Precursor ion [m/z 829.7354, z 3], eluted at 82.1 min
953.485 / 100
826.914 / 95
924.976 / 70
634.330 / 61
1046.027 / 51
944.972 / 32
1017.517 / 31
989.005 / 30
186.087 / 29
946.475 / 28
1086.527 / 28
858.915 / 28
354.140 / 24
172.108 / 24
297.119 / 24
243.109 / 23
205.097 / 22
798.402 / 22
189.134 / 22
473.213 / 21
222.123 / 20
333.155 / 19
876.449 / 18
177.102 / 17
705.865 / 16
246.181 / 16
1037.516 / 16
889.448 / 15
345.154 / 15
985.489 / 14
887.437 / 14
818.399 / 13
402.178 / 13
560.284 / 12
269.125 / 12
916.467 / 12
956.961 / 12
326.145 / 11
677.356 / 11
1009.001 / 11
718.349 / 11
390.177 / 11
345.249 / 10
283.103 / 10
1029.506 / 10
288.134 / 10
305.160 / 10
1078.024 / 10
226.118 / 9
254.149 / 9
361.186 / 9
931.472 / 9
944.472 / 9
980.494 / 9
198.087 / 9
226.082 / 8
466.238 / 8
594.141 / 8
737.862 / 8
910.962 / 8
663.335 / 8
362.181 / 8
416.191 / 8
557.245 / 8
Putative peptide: FGQGGAGPVGGQGPR(me)GM(ox)GPGTPAGYGR(me) - 0.35
Fragment annotation: {"189.134": "y1", "466.238": "y4", "634.330": "y6", "889.448": "y9", "946.475": "y10", "737.862": "y15^2+", "858.915": "y18^2+", "985.489": "y21^2+", "1078.024": "y24^2+", "205.097": "b2", "333.155": "b3", "390.177": "b4", "172.108": "y1-17", "718.349": "y7-17", "1029.506": "y11-64", "1086.527": "y12-64", "705.865": "y15-64^2+", "826.914": "y18-64^2+", "953.485": "y21-64^2+", "1046.027": "y24-64^2+", "557.245": "b7-18", "177.102": "a2", "305.160": "a3", "362.181": "a4", "186.087": "internal-GGA", "226.118": "internal-AGP", "243.109": "internal-GQG", "254.149": "internal-GPV"}

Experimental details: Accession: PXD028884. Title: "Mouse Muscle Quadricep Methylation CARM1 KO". Organism(s): Mus musculus. Experimental condition: material: quadriceps muscle; genotype: CARM1 muscle knockout; extract: monomethyl arginine immunoaffinity enrichment. The digesting enzyme was trypsin. Mass spectrometer Q Exactive HF, fragmentation HCD.